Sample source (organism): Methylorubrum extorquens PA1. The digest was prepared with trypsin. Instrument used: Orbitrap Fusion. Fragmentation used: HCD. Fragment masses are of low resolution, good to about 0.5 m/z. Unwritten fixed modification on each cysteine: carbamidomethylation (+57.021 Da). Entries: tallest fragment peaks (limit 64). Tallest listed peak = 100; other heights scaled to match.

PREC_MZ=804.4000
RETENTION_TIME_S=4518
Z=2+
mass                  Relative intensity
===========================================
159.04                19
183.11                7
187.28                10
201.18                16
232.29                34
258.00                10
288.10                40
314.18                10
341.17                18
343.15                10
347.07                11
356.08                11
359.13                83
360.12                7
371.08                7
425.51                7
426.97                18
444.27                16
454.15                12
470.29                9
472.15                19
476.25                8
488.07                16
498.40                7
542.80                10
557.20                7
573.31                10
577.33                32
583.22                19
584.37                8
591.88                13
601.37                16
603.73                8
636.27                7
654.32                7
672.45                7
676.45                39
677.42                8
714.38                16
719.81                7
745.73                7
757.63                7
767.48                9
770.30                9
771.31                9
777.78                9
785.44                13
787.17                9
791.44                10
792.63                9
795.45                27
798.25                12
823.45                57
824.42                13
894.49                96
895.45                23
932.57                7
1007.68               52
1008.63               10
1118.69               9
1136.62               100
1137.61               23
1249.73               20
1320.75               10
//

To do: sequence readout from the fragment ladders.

The neutral mass calculated from the precursor m/z 804.4000 and charge 2+ is 1606.785 Da.

Beginning at water plus a proton (19.018), read the y ions from the C-terminus:
y2 232.29: +213.27 = maybe G + R, or N + V; order not shown
y4 476.25: +243.96 = maybe D + E, or F + P, or L/I + M, or M(+15.99) + P; order not shown
y5 577.33: +101.08 = T
y6 676.45: +99.12 = V
y7 823.45: +147.00 = F
y8 894.49: +71.04 = A
y9 1007.68: +113.19 = L/I
y10 1136.62: +128.94 = E
y11 1249.73: +113.11 = L/I
y12 1320.75: +71.02 = A
Last y -> MH+ (whole peptide): 287.04 = maybe M + R, or T + W; order not shown

b series, read from the N-terminus, starting from a proton (1.007):
b2 159.04: +158.03 = maybe A + S, or G + T; order not shown
b3 288.10: +129.06 = E
b4 359.13: +71.03 = A
b5 472.15: +113.02 = L/I
b6 601.37: +129.22 = E
b7 714.38: +113.01 = L/I
b8 785.44: +71.06 = A
b9 932.57: +147.13 = F

From these steps alone: <gap 158.03>EALELAFVT<gap 243.96><gap 213.27>. I and L are not distinguished.

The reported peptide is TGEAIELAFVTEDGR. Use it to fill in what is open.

Gap 158.03 -> TG (158.069)
Gap 243.96 -> ED (244.070)
Gap 213.27 -> GR (213.123)
Whole peptide: calculated 1606.784 Da, measured 1606.785.

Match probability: 99%
Explained peaks:
  159.04 b2
  232.29 y2
  288.10 b3
  341.17 b4-H2O
  359.13 b4
  360.12 b4 isotope
  444.27 a5
  472.15 b5
  476.25 y4
  573.31 a6
  577.33 y5
  601.37 b6
  676.45 y6
  677.42 y6 isotope
  714.38 b7
  767.48 b8-H2O
  785.44 b8
  795.45 prec-H2O²⁺
  823.45 y7
  824.42 y7 isotope
  894.49 y8
  895.45 y8 isotope
  932.57 b9
  1007.68 y9
  1008.63 y9 isotope
  1118.69 y10-H2O
  1136.62 y10
  1137.61 y10 isotope
  1249.73 y11
  1320.75 y12